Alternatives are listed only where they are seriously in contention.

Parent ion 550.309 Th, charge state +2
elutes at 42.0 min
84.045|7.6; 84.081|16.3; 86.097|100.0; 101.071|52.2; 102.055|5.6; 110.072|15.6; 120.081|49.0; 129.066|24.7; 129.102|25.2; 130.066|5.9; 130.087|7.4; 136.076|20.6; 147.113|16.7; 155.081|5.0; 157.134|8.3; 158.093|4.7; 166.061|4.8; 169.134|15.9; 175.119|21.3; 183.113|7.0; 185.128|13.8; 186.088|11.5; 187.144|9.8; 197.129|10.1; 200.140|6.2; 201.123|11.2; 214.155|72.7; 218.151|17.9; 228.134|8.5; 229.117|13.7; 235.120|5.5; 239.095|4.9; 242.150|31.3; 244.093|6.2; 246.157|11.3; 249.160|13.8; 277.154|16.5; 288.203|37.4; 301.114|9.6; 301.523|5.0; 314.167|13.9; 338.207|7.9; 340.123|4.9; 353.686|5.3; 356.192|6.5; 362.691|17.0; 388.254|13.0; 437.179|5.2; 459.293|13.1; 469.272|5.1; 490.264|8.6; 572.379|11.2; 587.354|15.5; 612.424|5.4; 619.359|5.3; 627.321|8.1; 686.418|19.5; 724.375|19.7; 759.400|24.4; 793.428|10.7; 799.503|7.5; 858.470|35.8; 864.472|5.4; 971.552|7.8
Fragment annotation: 84.081 [imm K-17]; 86.097 [imm L/I]; 101.071 [a(2)]; 129.066 [b(2)]; 129.102 [y(1)-18]; 130.087 [y(1)-17]; 147.113 [y(1)]; 158.093 [a(3)]; 186.088 [b(3)]; 200.140 [y(2)-18]; 201.123 [y(2)-17]; 218.151 [y(2)]; 242.150 [int(LAG)]; 244.093 [int(AGD)]; 301.114 [b(4)]; 356.192 [int(NLAG)]; 388.254 [y(4)]; 459.293 [y(5)]; 572.379 [y(6)]; 686.418 [y(7)]; 799.503 [y(8)]; 971.552 [y(10)]
Putative peptide: GAGDLNLAGIAK
Certainty: 0.99
Theoretical neutral mass: 1098.6033 Da; Matched intensity: 42%; Bond coverage: 9 of 11; Observed mass: 1098.603 Da; Stretches of unproven order: G1-A2, G9-I10

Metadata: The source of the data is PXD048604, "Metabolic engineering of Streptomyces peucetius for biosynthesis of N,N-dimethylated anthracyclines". The biological material was derived from Streptomyces peucetius subsp. caesius. Protease: trypsin. Acquired on Q Exactive HF with HCD.